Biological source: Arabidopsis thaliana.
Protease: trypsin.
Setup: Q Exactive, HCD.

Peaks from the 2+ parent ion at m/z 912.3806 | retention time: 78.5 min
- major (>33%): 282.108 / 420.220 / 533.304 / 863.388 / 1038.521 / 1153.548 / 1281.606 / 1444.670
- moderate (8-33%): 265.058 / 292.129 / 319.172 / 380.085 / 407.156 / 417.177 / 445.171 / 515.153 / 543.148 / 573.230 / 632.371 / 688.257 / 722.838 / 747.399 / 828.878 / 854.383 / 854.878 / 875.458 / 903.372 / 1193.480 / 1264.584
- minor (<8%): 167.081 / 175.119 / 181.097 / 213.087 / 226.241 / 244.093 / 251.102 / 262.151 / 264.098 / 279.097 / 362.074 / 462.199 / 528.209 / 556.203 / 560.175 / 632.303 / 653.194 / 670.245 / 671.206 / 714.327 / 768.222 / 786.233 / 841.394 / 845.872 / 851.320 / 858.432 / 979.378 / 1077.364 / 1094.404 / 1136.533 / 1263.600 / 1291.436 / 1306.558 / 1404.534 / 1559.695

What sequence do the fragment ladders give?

Precursor m/z = 912.3806, charge = 2+, neutral mass = 1822.747 Da.

y series, C-terminal residue first, counted from water plus a proton (19.018):
y1 175.119: +156.101 = R
y2 262.151: +87.032 = S
y3 319.172: +57.021 = G
y4 420.220: +101.048 = T
y5 533.304: +113.084 = L/I
y6 632.371: +99.067 = V
y7 747.399: +115.028 = D
y8 875.458: +128.059 = Q
y9 1038.521: +163.063 = Y
y10 1153.548: +115.027 = D
y11 1281.606: +128.058 = Q
y12 1444.670: +163.064 = Y
y13 1559.695: +115.025 = D
Last y ion to MH+: 264.06 = a stretch that the mass alone does not identify

In the b series, reading runs from the N-terminus and begins at a proton (1.007):
b(n) 265.058: +264.051 = a stretch that the mass alone does not identify
b(n) 380.085: +115.027 = D
b(n) 543.148: +163.063 = Y
b(n) 671.206: +128.058 = Q
b(n) 786.233: +115.027 = D
b(n) 1077.364: +291.131 = tentatively Q + Y, order unknown
b(n) 1404.534: +327.170 = a stretch that the mass alone does not identify

These steps get as far as {264.051}DYQDYQDVLTGSR, leaving the gaps open. Each L may be isoleucine.

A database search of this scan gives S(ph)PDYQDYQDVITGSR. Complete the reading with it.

- S(ph)P: calculated 264.051, observed 264.051
Total: 1822.741 Da calculated, 1822.747 Da from the precursor.

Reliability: 99%
Peak assignments:
167.081 → b2-H3PO4
175.119 → y1
213.087 → int PD
244.093 → int QD
251.102 → int DY-CO
262.151 → y2
265.058 → b2
279.097 → int DY
282.108 → b3-H3PO4
292.129 → int YQ
319.172 → y3
362.074 → b3-H2O
380.085 → b3
407.156 → int DYQ
420.220 → y4
445.171 → b4-H3PO4
515.153 → a4
533.304 → y5
543.148 → b4
573.230 → b5-H3PO4
632.303 → y11-H2O++
632.371 → y6
653.194 → b5-H2O
671.206 → b5
688.257 → b6-H3PO4
714.327 → y12-NH3++
722.838 → y12++
747.399 → y7
768.222 → b6-H2O
786.233 → b6
828.878 → y14++
851.320 → b7-H3PO4
858.432 → y8-NH3
863.388 → p-H3PO4++
875.458 → y8
903.372 → p-H2O++
979.378 → b8-H3PO4
1038.521 → y9
1077.364 → b8
1094.404 → b9-H3PO4
1153.548 → y10
1193.480 → b10-H3PO4
1263.600 → y11-H2O
1264.584 → y11-NH3
1281.606 → y11
1306.558 → b11-H3PO4
1404.534 → b11
1444.670 → y12
1559.695 → y13